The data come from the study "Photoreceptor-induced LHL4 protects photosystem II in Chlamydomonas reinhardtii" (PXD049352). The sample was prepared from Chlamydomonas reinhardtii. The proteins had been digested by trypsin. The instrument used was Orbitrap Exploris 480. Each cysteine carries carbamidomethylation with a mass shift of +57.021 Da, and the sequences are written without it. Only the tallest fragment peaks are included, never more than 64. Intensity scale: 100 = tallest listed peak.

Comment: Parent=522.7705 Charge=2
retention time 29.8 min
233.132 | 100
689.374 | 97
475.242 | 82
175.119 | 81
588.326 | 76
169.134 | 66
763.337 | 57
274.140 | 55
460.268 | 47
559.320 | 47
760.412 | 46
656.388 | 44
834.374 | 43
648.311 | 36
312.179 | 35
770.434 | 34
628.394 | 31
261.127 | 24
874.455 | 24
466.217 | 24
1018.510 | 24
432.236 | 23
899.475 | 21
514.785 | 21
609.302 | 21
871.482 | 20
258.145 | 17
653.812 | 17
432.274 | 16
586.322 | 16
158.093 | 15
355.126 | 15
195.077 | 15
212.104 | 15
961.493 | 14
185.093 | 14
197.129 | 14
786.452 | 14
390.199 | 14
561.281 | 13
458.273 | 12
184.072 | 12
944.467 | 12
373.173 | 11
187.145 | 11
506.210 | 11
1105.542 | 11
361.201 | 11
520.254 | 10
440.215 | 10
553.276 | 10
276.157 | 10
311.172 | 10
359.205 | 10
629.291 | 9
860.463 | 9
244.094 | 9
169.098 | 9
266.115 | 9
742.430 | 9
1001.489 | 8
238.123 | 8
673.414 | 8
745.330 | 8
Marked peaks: 158.093 (y1-NH3) | 175.119 (y1) | 355.126 (b3-H2O) | 359.205 (y3) | 458.273 (y4) | 559.320 (y5) | 786.452 (y7)
Candidates:
* EENITVSPR, high, 90%
Modifications: none
Monoisotopic mass: 1043.5247 Da
Explained intensity: 12%
Neutral mass: 1043.526 Da
Likely interfering peptide: M(ox)LGGSSGSNATLYHR/3 at m/z 522.92, with 261.127 (b2) | 312.179 (y2) | 475.242 (y3) | 588.326 (y4) | 689.374 (y5) | 760.412 (y6) | 874.455 (y7) | 961.493 (y8) | 1018.510 (y9) | 1105.542 (y10)